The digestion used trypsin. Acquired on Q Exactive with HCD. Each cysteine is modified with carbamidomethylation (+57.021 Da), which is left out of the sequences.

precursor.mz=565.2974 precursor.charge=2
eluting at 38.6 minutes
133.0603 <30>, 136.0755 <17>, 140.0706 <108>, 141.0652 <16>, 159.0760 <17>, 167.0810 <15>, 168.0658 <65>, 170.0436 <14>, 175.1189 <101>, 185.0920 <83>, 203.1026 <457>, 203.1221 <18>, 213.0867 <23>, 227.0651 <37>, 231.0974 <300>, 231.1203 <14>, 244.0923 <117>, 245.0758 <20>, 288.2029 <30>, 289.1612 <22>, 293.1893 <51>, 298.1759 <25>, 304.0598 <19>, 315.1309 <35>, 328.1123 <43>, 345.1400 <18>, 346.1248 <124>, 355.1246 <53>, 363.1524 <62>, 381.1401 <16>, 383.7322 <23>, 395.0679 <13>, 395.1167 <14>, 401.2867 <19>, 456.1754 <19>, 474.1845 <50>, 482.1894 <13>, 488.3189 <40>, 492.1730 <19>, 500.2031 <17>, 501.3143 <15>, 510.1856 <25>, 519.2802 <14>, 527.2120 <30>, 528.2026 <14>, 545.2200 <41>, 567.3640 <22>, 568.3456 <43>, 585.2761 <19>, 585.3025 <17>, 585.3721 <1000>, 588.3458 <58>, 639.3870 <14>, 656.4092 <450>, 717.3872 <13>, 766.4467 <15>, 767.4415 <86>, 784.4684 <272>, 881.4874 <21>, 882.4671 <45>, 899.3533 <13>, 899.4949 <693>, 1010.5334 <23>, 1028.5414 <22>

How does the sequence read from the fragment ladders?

The precursor has m/z 565.2974 and charge 2+, which gives a neutral mass of 1128.580 Da.

y ladder, read from the C-terminal end, beginning with water plus a proton (19.018):
y1 175.1189: +156.1011 = R
y2 288.2029: +113.0840 = L/I
y3 401.2867: +113.0838 = L/I
y4 488.3189: +87.0322 = S
y5 585.3721: +97.0532 = P
y6 656.4092: +71.0371 = A
y7 784.4684: +128.0592 = Q
y8 899.4949: +115.0265 = D
y9 1028.5414: +129.0465 = E
The gap from the last y ion to the whole peptide (MH+) is 101.05, which corresponds to T

b ladder (N-terminus first), start = proton (1.007):
b2 231.0974: +230.0901 = maybe E + T, or M + V; order not shown
b3 346.1248: +115.0274 = D
b4 474.1845: +128.0597 = Q
b5 545.2200: +71.0355 = A

Peptide: TEDQAPSLIR | calculated mass: 1128.578 Da. These steps cannot tell L from I.

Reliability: 99%
Labelled peaks: 175.1189 -> y1 | 288.2029 -> y2 | 401.2867 -> y3 | 488.3189 -> y4 | 585.3721 -> y5 | 293.1893 -> y5++ | 656.4092 -> y6 | 784.4684 -> y7 | 899.4949 -> y8 | 1028.5414 -> y9 | 231.0974 -> b2 | 346.1248 -> b3 | 474.1845 -> b4 | 545.2200 -> b5 | 567.3640 -> y5-H2O | 568.3456 -> y5-NH3 | 639.3870 -> y6-NH3 | 767.4415 -> y7-NH3 | 383.7322 -> y7-H2O++ | 881.4874 -> y8-H2O | 882.4671 -> y8-NH3 | 1010.5334 -> y9-H2O | 213.0867 -> b2-H2O | 328.1123 -> b3-H2O | 456.1754 -> b4-H2O | 527.2120 -> b5-H2O | 203.1026 -> a2 | 167.0810 -> int(PS-H2O) | 185.0920 -> int(PS) | 227.0651 -> int(ED-H2O) | 244.0923 -> int(DQ) | 245.0758 -> int(ED) | 298.1759 -> int(PSL) | 315.1309 -> int(DQA)